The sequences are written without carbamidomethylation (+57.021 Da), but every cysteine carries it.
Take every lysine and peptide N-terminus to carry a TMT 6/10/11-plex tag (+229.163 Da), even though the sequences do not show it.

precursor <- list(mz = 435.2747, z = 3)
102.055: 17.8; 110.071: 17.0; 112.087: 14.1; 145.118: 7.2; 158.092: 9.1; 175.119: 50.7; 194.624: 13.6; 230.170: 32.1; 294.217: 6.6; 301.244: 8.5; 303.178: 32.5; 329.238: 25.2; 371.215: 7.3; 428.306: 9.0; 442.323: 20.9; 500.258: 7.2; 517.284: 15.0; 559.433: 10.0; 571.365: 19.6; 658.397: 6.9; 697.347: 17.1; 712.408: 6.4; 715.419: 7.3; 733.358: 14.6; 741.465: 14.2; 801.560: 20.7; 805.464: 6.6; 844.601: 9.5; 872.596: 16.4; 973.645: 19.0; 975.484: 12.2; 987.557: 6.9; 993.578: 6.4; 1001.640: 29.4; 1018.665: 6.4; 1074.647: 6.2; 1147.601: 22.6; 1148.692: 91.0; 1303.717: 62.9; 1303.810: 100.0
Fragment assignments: 175.12 (y1 +R); 303.18 (y2 +Q); 294.22 (b1^2+ +K); 801.56 (b3 +LT); 872.60 (b4 +A); 1001.64 (b5 +E); 158.09 (y1-NH3); 559.43 (a1); 844.60 (a4); 973.65 (a5); 1303.81 (precursor); 102.06 (immonium E); 112.09 (immonium R-NH3); 230.17 (tag ion)
Candidate: KLTAEQR (confidence 98%)
Monoisotopic mass: 1302.8025 Da; Matched intensity: 46%; Bonds covered: 5 of 6; Protein match: U4/U6 small nuclear ribonucleoprotein Prp3 (PRPF3, O43395); Position in protein: 519-525; Precursor neutral mass: 1302.802 Da

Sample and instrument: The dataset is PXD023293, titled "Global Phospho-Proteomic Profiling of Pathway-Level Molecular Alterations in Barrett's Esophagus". Sample from Homo sapiens. The sample: material: esophageal biopsy; multiplexed: Barrett's esophagus, paired adjacent normal and non-Barrett's control biopsies. Protein cleavage by trypsin. Spectra from Q Exactive HF-X. Note that fragments of known charge are reported as if singly charged.